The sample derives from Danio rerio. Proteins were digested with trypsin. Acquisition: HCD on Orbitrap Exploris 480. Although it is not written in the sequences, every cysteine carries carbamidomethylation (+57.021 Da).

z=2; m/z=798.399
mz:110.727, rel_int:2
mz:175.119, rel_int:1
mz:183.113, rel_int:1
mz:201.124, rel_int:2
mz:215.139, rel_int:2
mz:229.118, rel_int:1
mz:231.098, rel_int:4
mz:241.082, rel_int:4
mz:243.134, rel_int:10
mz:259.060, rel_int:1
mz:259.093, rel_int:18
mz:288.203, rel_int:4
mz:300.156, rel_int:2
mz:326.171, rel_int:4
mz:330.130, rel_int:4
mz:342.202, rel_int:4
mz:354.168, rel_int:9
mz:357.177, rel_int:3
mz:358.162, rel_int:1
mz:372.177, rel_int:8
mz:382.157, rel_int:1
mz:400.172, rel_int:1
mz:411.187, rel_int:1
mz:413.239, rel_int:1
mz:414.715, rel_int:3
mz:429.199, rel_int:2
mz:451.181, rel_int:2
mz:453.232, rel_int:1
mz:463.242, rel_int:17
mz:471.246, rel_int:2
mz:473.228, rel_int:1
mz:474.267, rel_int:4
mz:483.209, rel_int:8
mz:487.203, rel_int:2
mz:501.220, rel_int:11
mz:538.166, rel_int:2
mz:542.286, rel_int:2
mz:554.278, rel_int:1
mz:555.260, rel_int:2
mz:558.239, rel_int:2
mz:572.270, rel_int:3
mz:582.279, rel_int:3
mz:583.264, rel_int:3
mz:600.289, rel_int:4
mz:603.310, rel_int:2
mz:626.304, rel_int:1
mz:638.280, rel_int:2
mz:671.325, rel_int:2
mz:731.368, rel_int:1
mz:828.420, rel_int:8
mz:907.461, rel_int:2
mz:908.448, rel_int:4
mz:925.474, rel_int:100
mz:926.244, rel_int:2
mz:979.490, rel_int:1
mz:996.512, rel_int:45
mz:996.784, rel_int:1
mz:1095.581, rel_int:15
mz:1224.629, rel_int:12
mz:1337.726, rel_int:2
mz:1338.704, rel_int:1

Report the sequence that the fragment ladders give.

Precursor (2+) at m/z 798.399: neutral mass 1594.783 Da.

Series: y; read from: C-terminus; start: water plus a proton (19.018):
y1 175.119: +156.101 = R
y2 288.203: +113.084 = L/I
y ion 474.267: +186.064 = maybe W, or A + D, or E + G; order not shown
y ion 603.310: +129.043 = E
y ion 731.368: +128.058 = Q
y ion 828.420: +97.052 = P
y ion 925.474: +97.054 = P
y ion 996.512: +71.038 = A
y ion 1095.581: +99.069 = V
y ion 1224.629: +129.048 = E
Delta (MH+ - last y): 371.16 = residues not identified by this step

For the b series, read from the N-terminus and start from a proton (1.007):
b2 259.093: +258.086 = maybe E + E
b3 372.177: +113.084 = L/I
b4 501.220: +129.043 = E
b5 600.289: +99.069 = V
b6 671.325: +71.036 = A

Putting the steps together: [gap 258.086]LEVAPPQE[gap 186.064]LR. This is not a full sequence. Any L could be I.

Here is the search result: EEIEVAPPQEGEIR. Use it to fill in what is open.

- EE: calculated 258.085, observed 258.086
- GE: calculated 186.064, observed 186.064
Total: 1594.784 Da calculated, 1594.783 Da from the precursor.

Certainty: firm, 99%
Labelled peaks: {"175.119": "y1", "201.124": "int EV-CO", "215.139": "int EI-CO", "229.118": "int EV", "231.098": "a2", "241.082": "b2-H2O", "243.134": "int EI", "259.093": "b2", "288.203": "y2", "300.156": "int EVA", "342.202": "int IEV", "354.168": "b3-H2O", "372.177": "b3", "413.239": "int IEVA", "414.715": "y7++", "429.199": "int EGEI", "463.242": "y8++", "471.246": "int EIEV", "473.228": "a4", "474.267": "y4", "483.209": "b4-H2O", "501.220": "b4", "582.279": "b5-H2O", "600.289": "b5", "603.310": "y5", "638.280": "int PPQEGE", "671.325": "b6", "731.368": "y6", "828.420": "y7", "907.461": "y8-H2O", "908.448": "y8-NH3", "925.474": "y8", "979.490": "y9-NH3", "996.512": "y9", "1095.581": "y10", "1224.629": "y11"}